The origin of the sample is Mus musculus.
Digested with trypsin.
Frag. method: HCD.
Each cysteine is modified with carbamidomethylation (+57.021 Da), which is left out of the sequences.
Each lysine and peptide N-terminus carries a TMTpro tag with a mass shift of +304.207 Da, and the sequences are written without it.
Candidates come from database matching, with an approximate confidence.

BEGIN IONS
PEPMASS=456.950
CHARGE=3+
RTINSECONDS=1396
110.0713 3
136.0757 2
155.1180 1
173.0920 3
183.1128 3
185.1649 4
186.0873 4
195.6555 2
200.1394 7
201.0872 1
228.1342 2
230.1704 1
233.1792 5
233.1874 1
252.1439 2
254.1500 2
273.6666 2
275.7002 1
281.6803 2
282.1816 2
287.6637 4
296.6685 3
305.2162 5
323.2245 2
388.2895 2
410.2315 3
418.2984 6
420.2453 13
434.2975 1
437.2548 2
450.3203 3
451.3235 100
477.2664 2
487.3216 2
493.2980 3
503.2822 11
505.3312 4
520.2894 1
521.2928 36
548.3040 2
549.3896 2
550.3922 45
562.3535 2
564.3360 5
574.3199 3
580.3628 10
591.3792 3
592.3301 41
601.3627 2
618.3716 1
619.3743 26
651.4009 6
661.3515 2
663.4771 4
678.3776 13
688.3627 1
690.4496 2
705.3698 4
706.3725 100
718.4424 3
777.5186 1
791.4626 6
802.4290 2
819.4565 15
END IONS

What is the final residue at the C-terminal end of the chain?
Lysine (K)

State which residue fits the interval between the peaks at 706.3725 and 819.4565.
The spacing comes out at 113.0840. That corresponds to leucine or isoleucine (L/I), residue mass 113.0841.

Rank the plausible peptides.
DTANLVK
Match probability: 0.99

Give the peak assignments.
{"int TA": 173.0920, "int AN": 186.0873, "int NL-CO": 200.1394, "int NL": 228.1342, "y2^2": 275.7002, "tag ion": 305.2162, "b1": 420.2453, "y1-NH3": 434.2975, "y1": 451.3235, "a2": 493.2980, "b2-H2O": 503.2822, "b2": 521.2928, "y2": 550.3922, "a3": 564.3360, "b3-H2O": 574.3199, "b3": 592.3301, "y3": 663.4771, "a4": 678.3776, "b4-H2O": 688.3627, "b4": 706.3725, "y4": 777.5186, "a5": 791.4626, "b5-NH3": 802.4290, "b5": 819.4565}

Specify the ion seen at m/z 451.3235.
That peak, m/z 451.3235, is y1: the last residue (K), charge 1+.